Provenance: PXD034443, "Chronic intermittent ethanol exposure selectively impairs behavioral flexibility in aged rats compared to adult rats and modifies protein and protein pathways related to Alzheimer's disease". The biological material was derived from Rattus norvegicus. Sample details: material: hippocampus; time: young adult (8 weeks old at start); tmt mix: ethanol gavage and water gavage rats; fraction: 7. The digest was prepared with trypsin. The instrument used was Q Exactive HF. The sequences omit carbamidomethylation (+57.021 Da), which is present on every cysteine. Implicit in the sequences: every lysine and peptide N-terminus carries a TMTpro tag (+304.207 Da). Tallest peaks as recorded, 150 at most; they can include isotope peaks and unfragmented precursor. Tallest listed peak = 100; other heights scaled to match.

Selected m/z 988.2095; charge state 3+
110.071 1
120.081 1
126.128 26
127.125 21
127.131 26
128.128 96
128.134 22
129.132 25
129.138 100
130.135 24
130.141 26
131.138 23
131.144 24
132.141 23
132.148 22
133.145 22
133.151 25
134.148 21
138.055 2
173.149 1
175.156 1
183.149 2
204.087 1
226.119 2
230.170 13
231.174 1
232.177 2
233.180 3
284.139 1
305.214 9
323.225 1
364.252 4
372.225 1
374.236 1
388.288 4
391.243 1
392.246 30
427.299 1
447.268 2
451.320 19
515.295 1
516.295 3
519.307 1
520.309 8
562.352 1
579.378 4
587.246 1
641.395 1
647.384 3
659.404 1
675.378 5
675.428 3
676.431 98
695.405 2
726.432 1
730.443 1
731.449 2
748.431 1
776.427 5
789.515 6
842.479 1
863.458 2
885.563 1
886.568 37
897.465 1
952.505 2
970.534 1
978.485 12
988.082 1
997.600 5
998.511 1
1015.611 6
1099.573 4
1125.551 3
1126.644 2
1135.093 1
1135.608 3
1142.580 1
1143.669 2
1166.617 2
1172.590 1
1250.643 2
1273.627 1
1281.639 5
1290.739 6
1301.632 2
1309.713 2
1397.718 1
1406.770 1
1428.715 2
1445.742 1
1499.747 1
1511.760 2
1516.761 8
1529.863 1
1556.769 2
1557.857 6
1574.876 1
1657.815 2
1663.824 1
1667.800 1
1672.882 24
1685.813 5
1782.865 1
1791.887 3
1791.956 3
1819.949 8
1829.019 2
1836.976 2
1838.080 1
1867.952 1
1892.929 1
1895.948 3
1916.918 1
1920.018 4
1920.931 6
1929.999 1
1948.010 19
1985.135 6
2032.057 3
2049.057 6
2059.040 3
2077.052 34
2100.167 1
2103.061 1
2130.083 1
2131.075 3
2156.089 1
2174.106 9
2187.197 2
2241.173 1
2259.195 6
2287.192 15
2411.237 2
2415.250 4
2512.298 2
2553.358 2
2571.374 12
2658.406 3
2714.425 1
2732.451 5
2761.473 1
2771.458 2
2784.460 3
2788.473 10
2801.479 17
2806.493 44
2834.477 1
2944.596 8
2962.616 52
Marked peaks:
- 451.320: y1 +K
- 579.378: y2 +Q
- 676.431: y3 +P
- 789.515: y4 +L
- 886.568: y5 +P
- 1015.611: y6 +E
- 1143.669: y7 +Q
- 1290.739: y8 +F
- 1838.080: y10 +KD
- 1985.135: y11 +F
- 2100.167: y12 +D
- 2187.197: y13 +S
- 2571.374: y16 +PWT
- 392.246: b1 +S
- 675.378: b3 +PW
- 776.427: b4 +T
- 863.458: b5 +S
- 978.485: b6 +D
- 1125.551: b7 +F
- 1557.857: b8 +K
- 1672.882: b9 +D
- 1819.949: b10 +F
- 1948.010: b11 +Q
- 2077.052: b12 +E
- 2174.106: b13 +P
- 2287.192: b14 +L
- 2512.298: b16 +PQ
- 562.352: y2-NH3
- 659.404: y3-NH3
- 997.600: y6-H2O
- 1126.644: y7-NH3
- 2553.358: y16-H2O
- 1929.999: b11-H2O
- 2059.040: b12-H2O
- 2156.089: b13-H2O
- 1135.093: b14-H2O++
- 364.252: a1
- 647.384: a3
- 748.431: a4
- 1529.863: a8
- 1791.956: a10
- 1920.018: a11
- 2049.057: a12
- 2259.195: a14
- 2962.616: parent
- 226.119: int PQ
- 284.139: int PW
- 587.246: int PWTSD
- 695.405: int DFK
- 120.081: imm. F
- 305.214: whole tag
- 126.128: reporter
- 127.125: reporter
- 127.131: reporter
- 128.128: reporter
- 128.134: reporter
- 129.132: reporter
- 129.138: reporter
- 130.135: reporter
- 130.141: reporter
- 131.138: reporter
- 131.144: reporter
- 132.141: reporter
- 132.148: reporter
- 133.145: reporter
- 133.151: reporter
- 134.148: reporter
Rank 1: SPWTSDFKDFQEPLPQK
Certainty: 99%
Mods: only the fixed ones
Molecular formula: C119[13C]21H211N25[15N]6O38
Intensity explained: 81%
Cleavages seen: 15 of 16
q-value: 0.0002